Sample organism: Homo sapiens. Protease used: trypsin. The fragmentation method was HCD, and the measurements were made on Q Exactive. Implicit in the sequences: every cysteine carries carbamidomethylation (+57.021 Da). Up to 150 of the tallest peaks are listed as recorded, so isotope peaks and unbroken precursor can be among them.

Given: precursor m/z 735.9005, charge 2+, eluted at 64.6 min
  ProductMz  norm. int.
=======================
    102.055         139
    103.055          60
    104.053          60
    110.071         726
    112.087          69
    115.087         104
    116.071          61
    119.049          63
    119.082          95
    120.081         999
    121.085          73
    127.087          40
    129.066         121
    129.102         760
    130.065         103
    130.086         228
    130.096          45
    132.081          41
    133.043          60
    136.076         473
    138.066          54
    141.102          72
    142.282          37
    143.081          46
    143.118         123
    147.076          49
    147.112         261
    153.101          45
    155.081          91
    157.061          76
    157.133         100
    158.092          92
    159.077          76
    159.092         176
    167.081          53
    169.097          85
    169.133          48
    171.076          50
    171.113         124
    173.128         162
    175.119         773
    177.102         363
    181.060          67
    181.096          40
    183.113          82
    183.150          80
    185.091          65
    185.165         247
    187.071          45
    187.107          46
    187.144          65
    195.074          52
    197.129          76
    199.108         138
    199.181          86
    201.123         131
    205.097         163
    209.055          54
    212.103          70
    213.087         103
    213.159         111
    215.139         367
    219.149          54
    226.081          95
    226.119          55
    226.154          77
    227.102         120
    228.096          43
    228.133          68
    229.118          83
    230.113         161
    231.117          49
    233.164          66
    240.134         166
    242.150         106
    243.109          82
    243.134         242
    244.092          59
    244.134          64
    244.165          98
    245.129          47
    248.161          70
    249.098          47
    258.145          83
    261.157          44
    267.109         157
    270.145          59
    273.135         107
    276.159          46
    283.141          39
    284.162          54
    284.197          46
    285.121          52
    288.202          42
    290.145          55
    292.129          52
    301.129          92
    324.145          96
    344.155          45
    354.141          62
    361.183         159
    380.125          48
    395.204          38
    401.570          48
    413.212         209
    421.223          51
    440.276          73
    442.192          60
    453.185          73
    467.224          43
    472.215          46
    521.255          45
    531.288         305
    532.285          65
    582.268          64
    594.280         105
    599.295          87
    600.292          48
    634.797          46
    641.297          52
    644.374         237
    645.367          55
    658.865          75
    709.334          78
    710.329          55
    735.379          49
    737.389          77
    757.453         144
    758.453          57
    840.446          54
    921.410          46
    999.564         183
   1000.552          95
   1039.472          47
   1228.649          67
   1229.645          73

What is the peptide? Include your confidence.
IETQNQLLGIADR (confidence 99%)

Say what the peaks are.
175.119 y1
290.145 y2
361.183 y3
531.288 y5
644.374 y6
757.453 y7
999.564 y9
1228.649 y11
243.134 b2
158.092 y1-NH3
344.155 y3-NH3
215.139 a2
102.055 imm E
112.087 imm R-NH3
758.453 y7 isotope
1229.645 y11 isotope

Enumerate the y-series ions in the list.
y1, y2, y3, y5, y6, y7, y9 and y11.